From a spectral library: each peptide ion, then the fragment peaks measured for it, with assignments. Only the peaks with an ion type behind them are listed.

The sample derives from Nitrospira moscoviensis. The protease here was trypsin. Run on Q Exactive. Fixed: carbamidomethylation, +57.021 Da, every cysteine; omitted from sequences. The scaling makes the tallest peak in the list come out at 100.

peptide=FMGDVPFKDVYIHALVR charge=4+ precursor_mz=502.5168
158.10:46 = y1-NH3+
175.12:100 = y1+
251.12:76 = a2+
298.19:56 = y5++
304.10:58 = internal MGD
373.22:16 = internal PFK
387.27:24 = y3+
458.31:71 = y4+
486.61:24 = y12+++
519.63:10 = y13+++
587.31:18 = internal PFKDV
595.36:73 = y5+
607.36:27 = y10++
680.89:14 = y11++
708.46:38 = y6+
729.41:21 = y12++
871.51:55 = y7+
970.58:19 = y8+
1085.60:46 = y9+
Confidence: very strong, 99%

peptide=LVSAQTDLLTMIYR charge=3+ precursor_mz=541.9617
136.07:34 = imm Y
175.12:65 = y1+
185.16:71 = a2+
213.16:19 = b2+
287.14:16 = internal SAQ
321.16:12 = y2-NH3+
338.18:30 = y2+
446.26:10 = y7-H2O++
451.27:43 = y3+
582.31:52 = y4+
683.35:100 = y5+
715.36:16 = b7+
796.44:36 = y6+
941.52:25 = b9+
Confidence: very strong, 99%

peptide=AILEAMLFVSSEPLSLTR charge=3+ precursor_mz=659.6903
157.13:39 = a2+
158.09:5 = y1-NH3+
169.10:4 = internal VS-H2O
173.13:8 = internal LS-CO
175.12:22 = y1+
183.15:17 = internal PL-CO
185.13:19 = b2+
187.11:5 = internal VS
197.13:3 = internal LT-H2O
199.07:6 = internal SE-H2O
199.11:4 = internal EP-CO
199.18:5 = internal IL-CO
201.09:6 = internal EA
201.12:6 = internal LS
203.08:3 = internal AM
211.14:11 = internal PL
215.14:6 = internal LT
217.08:3 = internal SE
217.13:4 = internal ML-CO
219.15:6 = internal FV-CO
227.10:3 = internal EP
227.17:3 = internal IL
233.16:5 = internal LF-CO
243.13:11 = internal LE
245.13:3 = internal ML
247.14:4 = internal FV
259.14:4 = y2-NH3+
261.16:6 = internal LF
276.17:5 = y2+
280.16:3 = internal PLS-H2O
298.18:8 = internal PLS
298.21:6 = b3+
314.17:16 = internal LEA
316.17:9 = internal AML
332.13:5 = internal EAM
343.71:15 = y6++
389.25:5 = y3+
392.20:4 = internal MLF
427.26:7 = b4+
445.21:5 = internal LEAM
459.26:3 = y4-NH3+
476.28:27 = y4+
498.29:5 = b5+
589.36:11 = y5+
629.33:15 = b6+
668.41:3 = y6-H2O+
669.40:5 = y6-NH3+
686.42:100 = y6+
742.41:8 = b7+
815.46:8 = y7+
884.48:3 = y8-H2O+
889.49:4 = b8+
890.49:4 = b8+ isotope
902.49:18 = y8+
971.51:5 = y9-H2O+
989.52:36 = y9+
1088.58:9 = y10+
1235.66:6 = y11+
Confidence: very strong, 99%